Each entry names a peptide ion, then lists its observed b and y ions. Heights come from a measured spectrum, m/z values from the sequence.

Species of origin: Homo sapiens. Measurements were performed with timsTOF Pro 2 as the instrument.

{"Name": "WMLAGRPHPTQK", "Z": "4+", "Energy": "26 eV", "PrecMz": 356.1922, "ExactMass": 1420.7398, "peaks": [[237.140, 10000, "y4++"], [275.171, 5479, "y2"], [354.195, 5884, "y6++"], [376.219, 4744, "y3"], [460.757, 7061, "y8++"], [473.272, 4412, "y4"], [496.275, 4006, "y9++"], [502.248, 3933, "b4"], [552.817, 4082, "y10++"], [610.331, 5625, "y5"], [707.383, 3345, "y6"], [863.485, 3162, "y7"], [920.506, 3271, "y8"]]}

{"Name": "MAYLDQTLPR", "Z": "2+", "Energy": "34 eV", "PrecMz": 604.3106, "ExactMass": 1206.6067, "peaks": [[272.172, 5571, "y2"], [366.148, 4619, "b3"], [385.256, 4351, "y3"], [479.232, 4846, "b4"], [486.303, 3320, "y4"], [594.259, 3701, "b5"], [614.362, 5078, "y5"], [729.389, 10000, "y6"], [823.365, 3245, "b7"], [842.473, 7710, "y7"], [1005.536, 3701, "y8"], [1076.573, 5649, "y9"]]}

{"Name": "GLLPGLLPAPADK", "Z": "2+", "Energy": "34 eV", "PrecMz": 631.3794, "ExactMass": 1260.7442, "peaks": [[284.197, 7388, "b3"], [333.177, 9375, "y3"], [381.250, 8921, "b4"], [430.230, 6079, "y4"], [501.267, 5342, "y5"], [598.320, 10000, "y6"], [711.404, 9204, "y7"], [832.529, 6763, "b9"], [881.509, 3635, "y9"], [978.562, 7104, "y10"], [1091.646, 1307, "y11"]]}

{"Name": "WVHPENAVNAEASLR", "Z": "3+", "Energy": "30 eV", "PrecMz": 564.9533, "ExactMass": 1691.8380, "peaks": [[446.272, 5142, "y4"], [575.315, 4802, "y5"], [646.352, 7568, "y6"], [760.395, 9321, "y7"], [763.352, 6499, "b6"], [834.389, 10000, "b7"], [933.458, 5986, "b8"]]}

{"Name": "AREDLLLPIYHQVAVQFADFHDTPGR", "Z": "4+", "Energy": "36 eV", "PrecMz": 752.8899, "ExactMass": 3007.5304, "peaks": [[341.667, 1893, "y6++"], [415.201, 8477, "y7++"], [430.241, 5352, "y4"], [472.215, 6255, "b4"], [545.268, 4197, "y5"], [581.767, 6006, "y10++"], [645.797, 7285, "y11++"], [661.367, 6582, "b11++"], [682.327, 4485, "y6"], [698.383, 3662, "b6"], [725.396, 5103, "b12++"], [730.849, 3867, "y13++"], [780.384, 7734, "y14++"], [810.449, 5186, "b14++"], [811.467, 10000, "b7"], [829.395, 4526, "y7"], [859.983, 4568, "b15++"], [908.520, 4980, "b8"], [912.942, 6504, "y16++"], [924.012, 5801, "b16++"], [1021.604, 2798, "b9"], [1090.579, 9014, "b19++"]]}

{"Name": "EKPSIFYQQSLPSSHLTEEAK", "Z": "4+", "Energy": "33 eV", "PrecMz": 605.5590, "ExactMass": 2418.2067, "peaks": [[218.150, 3792, "y2"], [355.198, 3208, "b3"], [414.217, 490, "y7++"], [433.226, 1472, "b7++"], [442.230, 2000, "b4"], [457.733, 4812, "y8++"], [476.235, 1207, "y4"], [497.256, 3132, "b8++"], [501.249, 1698, "y9++"], [549.775, 10000, "y10++"], [555.314, 4849, "b5"], [577.283, 3792, "y5"], [649.833, 3508, "y12++"], [661.343, 736, "b11++"], [690.367, 1490, "y6"], [702.382, 2037, "b6"], [713.862, 1849, "y13++"], [753.385, 3699, "b13++"], [777.892, 2358, "y14++"], [827.426, 3811, "y7"], [859.423, 1226, "y15++"], [865.431, 1736, "b15++"], [865.445, 3188, "b7"], [914.458, 2113, "y8"], [989.499, 1604, "y17++"], [1001.490, 3508, "y9"], [1098.543, 2961, "y10"], [1208.595, 1245, "b10"]]}